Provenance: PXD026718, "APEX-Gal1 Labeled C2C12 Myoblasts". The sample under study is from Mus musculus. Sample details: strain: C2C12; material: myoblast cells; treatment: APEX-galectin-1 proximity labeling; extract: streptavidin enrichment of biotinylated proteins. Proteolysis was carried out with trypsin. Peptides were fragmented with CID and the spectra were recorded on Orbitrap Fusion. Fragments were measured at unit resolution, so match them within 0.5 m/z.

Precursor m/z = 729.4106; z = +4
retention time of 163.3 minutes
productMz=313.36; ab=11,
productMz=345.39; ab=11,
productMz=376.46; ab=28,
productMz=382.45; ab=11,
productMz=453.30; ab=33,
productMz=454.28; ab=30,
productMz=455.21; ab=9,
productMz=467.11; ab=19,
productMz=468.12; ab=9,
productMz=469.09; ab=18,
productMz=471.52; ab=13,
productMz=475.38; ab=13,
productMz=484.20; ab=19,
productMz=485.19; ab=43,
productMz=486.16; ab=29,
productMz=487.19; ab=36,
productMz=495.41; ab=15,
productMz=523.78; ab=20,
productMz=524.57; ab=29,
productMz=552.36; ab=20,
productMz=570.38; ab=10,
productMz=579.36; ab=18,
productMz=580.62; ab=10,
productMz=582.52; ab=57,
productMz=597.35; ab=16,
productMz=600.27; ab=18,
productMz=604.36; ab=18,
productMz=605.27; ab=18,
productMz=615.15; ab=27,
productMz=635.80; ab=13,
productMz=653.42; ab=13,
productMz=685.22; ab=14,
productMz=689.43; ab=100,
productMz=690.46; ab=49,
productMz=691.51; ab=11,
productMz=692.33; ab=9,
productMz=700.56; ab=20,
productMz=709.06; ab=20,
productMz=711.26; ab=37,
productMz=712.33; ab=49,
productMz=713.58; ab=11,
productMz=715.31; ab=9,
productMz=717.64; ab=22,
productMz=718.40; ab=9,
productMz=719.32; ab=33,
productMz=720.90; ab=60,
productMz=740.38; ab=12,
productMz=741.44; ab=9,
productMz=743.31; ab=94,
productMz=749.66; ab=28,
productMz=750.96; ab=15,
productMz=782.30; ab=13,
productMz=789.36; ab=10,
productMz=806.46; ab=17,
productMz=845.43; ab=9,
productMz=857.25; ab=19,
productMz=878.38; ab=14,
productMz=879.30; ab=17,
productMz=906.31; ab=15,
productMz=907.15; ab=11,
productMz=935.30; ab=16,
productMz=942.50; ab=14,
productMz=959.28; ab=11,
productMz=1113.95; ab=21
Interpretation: LM[Oxidation]EQLVDILDAQLQELK[TMT6plex]PSEK[TMT6plex] [75%]
Peak labels: 689.43 y4, 690.46 y4 M+1, 712.33 b6-H2O, 376.46 y1, 1113.95 b17 2+, 709.06 y8 2+, 935.30 b16 2+, 878.38 b15 2+, 345.39 y4 2+, 580.62 y6 2+, 845.43 b7